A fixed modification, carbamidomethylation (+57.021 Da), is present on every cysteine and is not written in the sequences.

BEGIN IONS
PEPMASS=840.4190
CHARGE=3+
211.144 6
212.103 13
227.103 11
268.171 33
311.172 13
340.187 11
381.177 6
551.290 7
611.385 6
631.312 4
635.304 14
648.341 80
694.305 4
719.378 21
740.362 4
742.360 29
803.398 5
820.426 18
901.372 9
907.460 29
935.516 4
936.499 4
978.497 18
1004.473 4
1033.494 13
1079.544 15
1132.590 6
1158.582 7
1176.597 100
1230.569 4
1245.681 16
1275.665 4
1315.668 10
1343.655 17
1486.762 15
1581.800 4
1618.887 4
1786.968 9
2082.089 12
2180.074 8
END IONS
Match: IPEPES[Phospho]PAK[Label:2H(4)]PNVPTASTAPPADSR[Label:13C(6)] (confidence 99%)
Modifications: phosphorylation on S6, a SILAC label on K9 and a heavy SILAC label on R24
Calculated monoisotopic mass: 2518.2350 Da
Error: +0.1 ppm
Backbone bonds with an ion: 15 of 23
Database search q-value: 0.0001
From protein: Protein phosphatase 1 regulatory subunit 12C (PPP1R12C, Q9BZL4)
Location: 504-527
Precursor neutral mass: 2518.235 Da
Fragment assignments: y2 (268.171) | y5 (551.290) | y6 (648.341) | y7 (719.378) | y8 (820.426) | y9 (907.460) | y10 (978.497) | y11 (1079.544) | y12 (1176.597) | y13 (1275.665) | y15 (1486.762) | y16 (1618.887) | y18 (1786.968) | y21 (2180.074) | b2 (211.144) | b3 (340.187) | b8 (901.372) | b9 (1033.494) | b12 (1343.655) | y6-NH3 (631.312) | y12-H2O (1158.582) | y21-H3PO4 (2082.089) | b6-H3PO4 (635.304) | b8-H3PO4 (803.398) | b9-H3PO4 (935.516) | b12-H3PO4 (1245.681) | a12 (1315.668) | internal PN (212.103) | internal PE (227.103) | internal PNV (311.172) | internal PPAD (381.177) | internal PAK[Label:2H(4)]PNV (611.385)

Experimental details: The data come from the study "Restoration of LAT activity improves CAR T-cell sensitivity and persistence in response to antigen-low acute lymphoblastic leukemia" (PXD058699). Sample organism: Homo sapiens. The sample was digested using trypsin. Spectra from Q Exactive HF-X. Charge deconvolution was applied to those fragments whose charge was readable.